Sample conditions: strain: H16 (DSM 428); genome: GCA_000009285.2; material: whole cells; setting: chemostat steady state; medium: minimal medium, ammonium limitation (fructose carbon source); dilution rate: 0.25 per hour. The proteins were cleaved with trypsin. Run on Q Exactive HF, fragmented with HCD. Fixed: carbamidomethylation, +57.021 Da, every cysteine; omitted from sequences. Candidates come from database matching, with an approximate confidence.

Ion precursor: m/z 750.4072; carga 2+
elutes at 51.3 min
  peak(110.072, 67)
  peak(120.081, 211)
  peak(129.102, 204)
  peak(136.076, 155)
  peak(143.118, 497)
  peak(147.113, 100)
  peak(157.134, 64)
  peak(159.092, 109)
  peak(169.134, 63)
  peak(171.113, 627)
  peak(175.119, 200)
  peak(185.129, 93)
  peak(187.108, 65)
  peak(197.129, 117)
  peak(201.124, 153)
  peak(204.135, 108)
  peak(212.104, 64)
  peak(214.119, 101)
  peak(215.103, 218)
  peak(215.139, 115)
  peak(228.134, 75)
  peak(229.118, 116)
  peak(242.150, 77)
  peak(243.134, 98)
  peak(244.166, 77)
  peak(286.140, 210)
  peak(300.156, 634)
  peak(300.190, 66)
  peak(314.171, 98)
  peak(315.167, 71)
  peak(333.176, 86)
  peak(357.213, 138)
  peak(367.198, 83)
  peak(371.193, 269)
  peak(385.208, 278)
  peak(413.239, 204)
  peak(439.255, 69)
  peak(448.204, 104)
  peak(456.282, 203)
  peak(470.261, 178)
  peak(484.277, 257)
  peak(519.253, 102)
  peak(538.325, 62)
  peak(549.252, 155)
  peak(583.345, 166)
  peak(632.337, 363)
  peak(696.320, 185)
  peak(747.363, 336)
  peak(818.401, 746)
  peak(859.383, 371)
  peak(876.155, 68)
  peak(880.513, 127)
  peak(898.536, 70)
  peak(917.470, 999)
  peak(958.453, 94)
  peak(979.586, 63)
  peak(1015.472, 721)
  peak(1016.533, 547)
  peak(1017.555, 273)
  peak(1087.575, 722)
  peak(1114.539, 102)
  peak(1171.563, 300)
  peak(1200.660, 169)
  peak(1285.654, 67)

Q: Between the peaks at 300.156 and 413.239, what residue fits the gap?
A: Gap of 113.083 observed, consistent with residue mass 113.084 for leucine or isoleucine (L/I).

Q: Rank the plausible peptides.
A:
* GIEIAVVADLNTER: 99%

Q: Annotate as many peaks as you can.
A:
143.118: a(2)
157.134: int. IA-CO
171.113: b(2)
175.119: y(1)
185.129: int. IA
201.124: int. DL-CO
215.139: int. IE-CO
228.134: int. LN
229.118: int. DL
243.134: int. IE
286.140: int. VAD
300.156: b(3)
314.171: int. EIA
385.208: int. VVAD
413.239: b(4)
456.282: a(5)
484.277: b(5)
519.253: y(4)
583.345: b(6)
632.337: y(5)
747.363: y(6)
818.401: y(7)
917.470: y(8)
1016.533: y(9)
1087.575: y(10)
1200.660: y(11)

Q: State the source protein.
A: Homoserine dehydrogenase (thrA, Q0K9F8), residues 36 to 49.

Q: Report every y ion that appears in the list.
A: y1, y4, y5, y6, y7, y8, y9, y10 and y11.

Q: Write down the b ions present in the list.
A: b2, b3, b4, b5 and b6.